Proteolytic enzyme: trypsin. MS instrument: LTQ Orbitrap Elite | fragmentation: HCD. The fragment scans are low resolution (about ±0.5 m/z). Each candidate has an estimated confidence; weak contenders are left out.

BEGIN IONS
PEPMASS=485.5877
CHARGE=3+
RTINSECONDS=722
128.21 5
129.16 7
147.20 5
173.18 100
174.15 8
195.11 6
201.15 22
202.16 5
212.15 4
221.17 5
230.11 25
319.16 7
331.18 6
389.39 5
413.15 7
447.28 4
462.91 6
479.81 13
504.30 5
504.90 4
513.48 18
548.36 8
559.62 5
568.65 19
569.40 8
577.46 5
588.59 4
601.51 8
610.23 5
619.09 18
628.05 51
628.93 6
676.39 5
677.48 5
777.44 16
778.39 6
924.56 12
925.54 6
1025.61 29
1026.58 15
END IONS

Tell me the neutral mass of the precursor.
1453.741 Da; that is (m/z − 1.00728) times 3.

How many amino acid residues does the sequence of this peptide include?
Peptide length = 13 residues.

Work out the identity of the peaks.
[(147.20, "y1"), (319.16, "y3"), (447.28, "y4"), (548.36, "y5"), (676.39, "y6"), (777.44, "y7"), (389.39, "y7++"), (924.56, "y8"), (462.91, "y8++"), (1025.61, "y9"), (513.48, "y9++"), (577.46, "y10++"), (628.05, "y11++"), (201.15, "b2"), (129.16, "y1-H2O"), (619.09, "y11-H2O++"), (173.18, "a2"), (568.65, "b10++ or y10-H2O++"), (479.81, "prec-H2O+++"), (778.39, "y7 isotope"), (925.54, "y8 isotope"), (1026.58, "y9 isotope")]

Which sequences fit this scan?
TVTQTFTQTKGDK
Estimated probability: 99%

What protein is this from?
Glucanase (Ccel_0732, B8I7V4, Ruminiclostridium cellulolyticum), residues 149 to 161.

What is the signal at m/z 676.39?
You are looking at y6 at m/z 676.39, which corresponds to the last 6 residues (QTKGDK), charge 1+.

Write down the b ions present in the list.
b2.

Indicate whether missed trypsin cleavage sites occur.
Yes, 1: after K10.